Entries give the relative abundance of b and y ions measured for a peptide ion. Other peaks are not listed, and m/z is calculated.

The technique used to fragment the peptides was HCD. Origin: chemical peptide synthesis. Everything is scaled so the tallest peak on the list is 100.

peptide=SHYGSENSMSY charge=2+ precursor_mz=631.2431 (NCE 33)
<p m="182.081" h="97"/> = y1
<p m="225.098" h="36"/> = b2
<p m="269.113" h="100"/> = y2
<p m="331.132" h="2"/> = b6^2
<p m="388.154" h="26"/> = b7^2
<p m="388.162" h="26"/> = b3
<p m="400.154" h="5"/> = y3
<p m="431.670" h="13"/> = b8^2
<p m="445.183" h="7"/> = b4
<p m="532.215" h="7"/> = b5
<p m="661.258" h="15"/> = b6
<p m="730.271" h="4"/> = y6
<p m="775.301" h="30"/> = b7
<p m="817.303" h="3"/> = y7
<p m="862.333" h="60"/> = b8
<p m="993.373" h="20"/> = b9
<p m="1080.405" h="10"/> = b10

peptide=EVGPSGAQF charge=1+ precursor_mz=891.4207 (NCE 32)
<p m="286.140" h="7"/> = b3
<p m="294.145" h="36"/> = y2
<p m="365.182" h="14"/> = y3
<p m="509.235" h="42"/> = y5
<p m="527.246" h="10"/> = b6
<p m="598.283" h="32"/> = b7
<p m="606.288" h="64"/> = y6
<p m="663.310" h="100"/> = y7
<p m="726.342" h="13"/> = b8

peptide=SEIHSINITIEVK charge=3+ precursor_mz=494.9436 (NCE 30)
<p m="147.113" h="51"/> = y1
<p m="217.082" h="23"/> = b2
<p m="246.181" h="46"/> = y2
<p m="375.224" h="27"/> = y3
<p m="488.308" h="54"/> = y4
<p m="554.257" h="9"/> = b5
<p m="577.332" h="8"/> = y10^2
<p m="589.356" h="100"/> = y5
<p m="633.874" h="7"/> = y11^2
<p m="667.341" h="12"/> = b6
<p m="702.440" h="21"/> = y6
<p m="781.384" h="57"/> = b7
<p m="816.483" h="9"/> = y7
<p m="894.468" h="9"/> = b8

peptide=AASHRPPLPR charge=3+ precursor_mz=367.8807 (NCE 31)
<p m="175.119" h="27"/> = y1
<p m="272.172" h="15"/> = y2
<p m="290.184" h="13"/> = y5^2
<p m="436.764" h="38"/> = y7^2
<p m="480.280" h="100"/> = y8^2
<p m="482.309" h="13"/> = y4
<p m="515.799" h="53"/> = y9^2
<p m="579.361" h="32"/> = y5

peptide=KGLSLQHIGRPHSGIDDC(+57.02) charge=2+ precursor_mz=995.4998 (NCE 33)
<p m="179.048" h="70"/> = y1
<p m="294.075" h="25"/> = y2
<p m="299.208" h="25"/> = b3
<p m="499.324" h="34"/> = b5
<p m="627.382" h="25"/> = b6
<p m="706.399" h="20"/> = b13^2
<p m="734.910" h="26"/> = b14^2
<p m="764.441" h="52"/> = b7
<p m="803.299" h="18"/> = y7
<p m="848.966" h="57"/> = b16^2
<p m="877.525" h="23"/> = b8
<p m="900.352" h="49"/> = y8
<p m="906.479" h="67"/> = b17^2
<p m="931.452" h="26"/> = y17^2
<p m="1090.648" h="35"/> = b10
<p m="1113.474" h="100"/> = y10
<p m="1226.558" h="56"/> = y11
<p m="1363.617" h="82"/> = y12
<p m="1491.676" h="27"/> = y13

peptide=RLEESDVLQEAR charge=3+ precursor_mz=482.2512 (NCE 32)
<p m="175.119" h="13"/> = y1
<p m="246.156" h="12"/> = y2
<p m="252.132" h="2"/> = y4^2
<p m="264.642" h="1"/> = b4^2
<p m="270.192" h="2"/> = b2
<p m="308.158" h="1"/> = b5^2
<p m="308.674" h="4"/> = y5^2
<p m="365.672" h="1"/> = b6^2
<p m="375.199" h="24"/> = y3
<p m="399.235" h="7"/> = b3
<p m="503.257" h="60"/> = y4
<p m="528.278" h="8"/> = b4
<p m="615.310" h="4"/> = b5
<p m="616.341" h="39"/> = y5
<p m="715.410" h="4"/> = y6
<p m="730.337" h="100"/> = b6
<p m="829.405" h="37"/> = b7
<p m="917.469" h="1"/> = y8
<p m="942.489" h="4"/> = b8

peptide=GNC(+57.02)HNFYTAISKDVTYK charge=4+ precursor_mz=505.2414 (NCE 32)
<p m="147.113" h="59"/> = y1
<p m="172.072" h="13"/> = b2
<p m="310.176" h="24"/> = y2
<p m="411.224" h="22"/> = y3
<p m="420.727" h="31"/> = y7^2
<p m="477.269" h="40"/> = y8^2
<p m="510.292" h="21"/> = y4
<p m="512.787" h="37"/> = y9^2
<p m="563.311" h="69"/> = y10^2
<p m="583.204" h="10"/> = b5
<p m="616.298" h="22"/> = y15^3
<p m="625.319" h="42"/> = y5
<p m="644.843" h="15"/> = y11^2
<p m="654.312" h="8"/> = y16^3
<p m="730.273" h="22"/> = b6
<p m="753.414" h="25"/> = y6
<p m="840.446" h="100"/> = y7
<p m="953.530" h="29"/> = y8
<p m="1024.567" h="18"/> = y9

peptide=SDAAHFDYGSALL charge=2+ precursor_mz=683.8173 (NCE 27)
<p m="132.102" h="18"/> = y1
<p m="203.066" h="3"/> = b2
<p m="245.186" h="51"/> = y2
<p m="274.103" h="2"/> = b3
<p m="316.223" h="2"/> = y3
<p m="482.199" h="6"/> = b5
<p m="482.693" h="2"/> = b9^2
<p m="526.209" h="16"/> = b10^2
<p m="561.728" h="13"/> = b11^2
<p m="618.270" h="3"/> = b12^2
<p m="629.268" h="8"/> = b6
<p m="744.295" h="11"/> = b7
<p m="907.358" h="12"/> = b8
<p m="964.380" h="10"/> = b9
<p m="1051.412" h="22"/> = b10
<p m="1122.449" h="100"/> = b11
<p m="1235.533" h="16"/> = b12

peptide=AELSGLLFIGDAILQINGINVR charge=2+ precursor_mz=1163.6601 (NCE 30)
<p m="175.119" h="18"/> = y1
<p m="201.087" h="13"/> = b2
<p m="314.171" h="17"/> = b3
<p m="388.230" h="24"/> = y3
<p m="458.225" h="14"/> = b5
<p m="558.336" h="37"/> = y5
<p m="571.309" h="40"/> = b6
<p m="672.379" h="29"/> = y6
<p m="684.393" h="28"/> = b7
<p m="785.463" h="30"/> = y7
<p m="831.461" h="23"/> = b8
<p m="913.521" h="35"/> = y8
<p m="944.545" h="4"/> = b9
<p m="1026.605" h="52"/> = y9
<p m="1116.594" h="3"/> = b11
<p m="1139.690" h="19"/> = y10
<p m="1210.727" h="29"/> = y11
<p m="1325.754" h="12"/> = y12
<p m="1382.775" h="100"/> = y13
<p m="1495.859" h="35"/> = y14
<p m="1642.927" h="35"/> = y15
<p m="1756.012" h="5"/> = y16

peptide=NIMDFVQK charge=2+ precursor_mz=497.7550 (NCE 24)
<p m="147.113" h="3"/> = y1
<p m="228.134" h="25"/> = b2
<p m="275.171" h="5"/> = y2
<p m="359.175" h="2"/> = b3
<p m="374.240" h="2"/> = y3
<p m="384.191" h="1"/> = y6^2
<p m="440.733" h="3"/> = y7^2
<p m="474.202" h="1"/> = b4
<p m="521.308" h="6"/> = y4
<p m="621.270" h="2"/> = b5
<p m="636.335" h="17"/> = y5
<p m="720.339" h="1"/> = b6
<p m="767.376" h="100"/> = y6
<p m="848.397" h="1"/> = b7
<p m="880.460" h="2"/> = y7

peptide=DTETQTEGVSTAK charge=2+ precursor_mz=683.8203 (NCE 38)
<p m="147.113" h="35"/> = y1
<p m="217.082" h="55"/> = b2
<p m="218.150" h="36"/> = y2
<p m="319.198" h="35"/> = y3
<p m="346.124" h="18"/> = b3
<p m="406.230" h="100"/> = y4
<p m="447.172" h="11"/> = b4
<p m="505.298" h="14"/> = y5
<p m="562.320" h="77"/> = y6
<p m="691.362" h="44"/> = y7
<p m="792.410" h="84"/> = y8
<p m="920.468" h="24"/> = y9
<p m="1021.516" h="36"/> = y10
<p m="1150.559" h="11"/> = y11

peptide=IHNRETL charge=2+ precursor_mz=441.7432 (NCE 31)
<p m="132.102" h="3"/> = y1
<p m="233.150" h="1"/> = y2
<p m="251.150" h="12"/> = b2
<p m="325.672" h="1"/> = b5^2
<p m="362.192" h="3"/> = y3
<p m="365.193" h="1"/> = b3
<p m="376.196" h="8"/> = b6^2
<p m="385.201" h="100"/> = y6^2
<p m="518.293" h="3"/> = y4
<p m="632.336" h="46"/> = y5
<p m="769.395" h="19"/> = y6